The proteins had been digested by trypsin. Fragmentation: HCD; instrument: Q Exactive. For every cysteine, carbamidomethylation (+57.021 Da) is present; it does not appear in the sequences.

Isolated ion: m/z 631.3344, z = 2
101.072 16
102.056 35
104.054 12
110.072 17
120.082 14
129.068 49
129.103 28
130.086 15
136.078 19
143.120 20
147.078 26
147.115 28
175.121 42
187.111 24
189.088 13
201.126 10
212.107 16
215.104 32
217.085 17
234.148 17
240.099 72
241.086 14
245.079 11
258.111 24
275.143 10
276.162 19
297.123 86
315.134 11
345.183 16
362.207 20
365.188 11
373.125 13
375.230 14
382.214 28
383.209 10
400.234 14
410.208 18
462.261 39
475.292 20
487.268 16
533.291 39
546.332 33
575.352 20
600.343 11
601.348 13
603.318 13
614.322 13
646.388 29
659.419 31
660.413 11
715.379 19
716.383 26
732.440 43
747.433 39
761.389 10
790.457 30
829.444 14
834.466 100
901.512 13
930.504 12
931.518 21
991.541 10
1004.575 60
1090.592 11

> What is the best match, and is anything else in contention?
- VDEQMLAIQSK 99%

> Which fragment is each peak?
147.115 y1 | 234.148 y2 | 362.207 y3 | 475.292 y4 | 546.332 y5 | 659.419 y6 | 790.457 y7 | 215.104 b2 | 129.103 y1-H2O | 130.086 y1-NH3 | 345.183 y3-NH3 | 187.111 a2 | 101.072 imm. Q | 102.056 imm. E | 104.054 imm. M

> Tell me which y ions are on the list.
y1, y2, y3, y4, y5, y6 and y7.

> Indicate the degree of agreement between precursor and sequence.
The calculated m/z comes out at 631.3265, for an error of +12.6 ppm.

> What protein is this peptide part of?
Tubulin beta-3 chain (TUBB3, Q13509), residues 326 to 336; the same sequence is also encoded elsewhere (other genes: 1).